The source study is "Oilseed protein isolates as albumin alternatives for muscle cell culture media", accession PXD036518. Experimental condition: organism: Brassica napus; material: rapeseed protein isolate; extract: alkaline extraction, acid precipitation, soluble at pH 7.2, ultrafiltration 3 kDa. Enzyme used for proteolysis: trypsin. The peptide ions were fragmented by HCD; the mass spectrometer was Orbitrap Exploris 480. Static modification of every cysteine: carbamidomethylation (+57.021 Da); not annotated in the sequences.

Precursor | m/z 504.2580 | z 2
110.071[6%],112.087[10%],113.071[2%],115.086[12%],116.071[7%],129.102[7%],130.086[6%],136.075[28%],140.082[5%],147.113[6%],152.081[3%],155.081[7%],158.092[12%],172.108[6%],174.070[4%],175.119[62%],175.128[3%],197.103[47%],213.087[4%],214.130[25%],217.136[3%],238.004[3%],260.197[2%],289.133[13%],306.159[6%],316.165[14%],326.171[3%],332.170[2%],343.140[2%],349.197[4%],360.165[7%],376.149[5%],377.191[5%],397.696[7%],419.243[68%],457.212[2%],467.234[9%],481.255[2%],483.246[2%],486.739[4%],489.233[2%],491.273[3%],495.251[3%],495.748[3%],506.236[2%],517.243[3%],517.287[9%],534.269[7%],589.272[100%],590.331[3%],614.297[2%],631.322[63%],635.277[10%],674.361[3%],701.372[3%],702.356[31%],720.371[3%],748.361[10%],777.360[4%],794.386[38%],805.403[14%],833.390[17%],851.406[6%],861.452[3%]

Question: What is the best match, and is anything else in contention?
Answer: {"GRYPDIMR": "confident, 99%"}

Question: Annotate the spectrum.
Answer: immonium R-NH3 = 112.087, immonium Y = 136.075, y1-NH3 = 158.092, y1 = 175.119, b2-NH3 = 197.103, int(PD) = 213.087, b2 = 214.130, y2-NH3 = 289.133, y2 = 306.159, y5(2+) = 316.165, int(PDI) = 326.171, a3 = 349.197, b3-NH3 = 360.165, int(YPD) = 376.149, b3 = 377.191, y6(2+) = 397.696, y3 = 419.243, int(PDIM) = 457.212, y7-NH3(2+) = 467.234, int(YPDI) = 489.233, precursor-H2O(2+) = 495.251, precursor-NH3(2+) = 495.748, y4-NH3 = 517.243, y4 = 534.269, b5 = 589.272, y5-NH3 = 614.297, y5 = 631.322, a6 = 674.361, b6 = 702.356, y6-NH3 = 777.360, y6 = 794.386, a7 = 805.403, b7 = 833.390

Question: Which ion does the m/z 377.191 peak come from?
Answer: The peak at m/z 377.191 belongs to b3, i.e. the first 3 residues (GRY), charge 1+.

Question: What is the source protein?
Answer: Myrosinase (Q00326, Brassica napus), residues 315 to 322 (shared; other genes: 63).